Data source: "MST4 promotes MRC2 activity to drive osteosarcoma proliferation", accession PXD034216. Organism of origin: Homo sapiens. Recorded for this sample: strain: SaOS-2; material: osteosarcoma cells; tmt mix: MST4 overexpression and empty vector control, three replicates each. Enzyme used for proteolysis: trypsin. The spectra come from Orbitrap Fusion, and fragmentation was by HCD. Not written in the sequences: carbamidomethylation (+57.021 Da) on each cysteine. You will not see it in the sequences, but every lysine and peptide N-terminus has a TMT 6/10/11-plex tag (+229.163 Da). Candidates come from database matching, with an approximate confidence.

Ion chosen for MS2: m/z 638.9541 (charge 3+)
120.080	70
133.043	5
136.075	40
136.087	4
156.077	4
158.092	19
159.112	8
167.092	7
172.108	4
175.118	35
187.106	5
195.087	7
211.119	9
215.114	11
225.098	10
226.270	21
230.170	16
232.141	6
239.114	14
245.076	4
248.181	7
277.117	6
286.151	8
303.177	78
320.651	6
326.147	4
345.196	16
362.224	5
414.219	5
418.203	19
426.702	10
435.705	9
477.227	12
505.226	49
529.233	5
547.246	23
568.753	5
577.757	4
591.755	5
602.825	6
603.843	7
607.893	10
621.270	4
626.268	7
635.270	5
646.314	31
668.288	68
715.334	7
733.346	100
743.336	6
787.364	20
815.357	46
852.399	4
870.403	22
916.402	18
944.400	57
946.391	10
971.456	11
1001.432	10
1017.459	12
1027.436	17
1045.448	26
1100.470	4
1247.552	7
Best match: DCYFETHSVEDAGR (very strong)
Modifications: only the fixed ones; Calculated mass: 1913.8417 Da; Backbone bonds with an ion: 13 of 13; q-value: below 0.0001; Precursor neutral mass: 1913.840 Da; Residues whose order the peaks leave open: none
Peak identities:
immonium F: 120.080
immonium C(cam): 133.043
immonium Y: 136.075
y1-NH3: 158.092
int SV-CO: 159.112
y1: 175.118
int SV: 187.106
int TH-CO: 211.119
y2-NH3: 215.114
int HS: 225.098
cleaved tag: 230.170
y2: 232.141
int TH: 239.114
int ED: 245.076
int FE: 277.117
y3-NH3: 286.151
y3: 303.177
int THS: 326.147
b1: 345.196
y4: 418.203
y8-H2O++: 426.702
y8++: 435.705
a2: 477.227
b2: 505.226
y5-H2O: 529.233
y5: 547.246
b7++: 591.755
b8-H2O++: 626.268
b8++: 635.270
y6: 646.314
b3: 668.288
y7-H2O: 715.334
y7: 733.346
a4: 787.364
b4: 815.357
y8-H2O: 852.399
y8: 870.403
a5: 916.402
b5: 944.400
y9: 971.456
a6: 1017.459
b6-H2O: 1027.436
b6: 1045.448
y11: 1247.552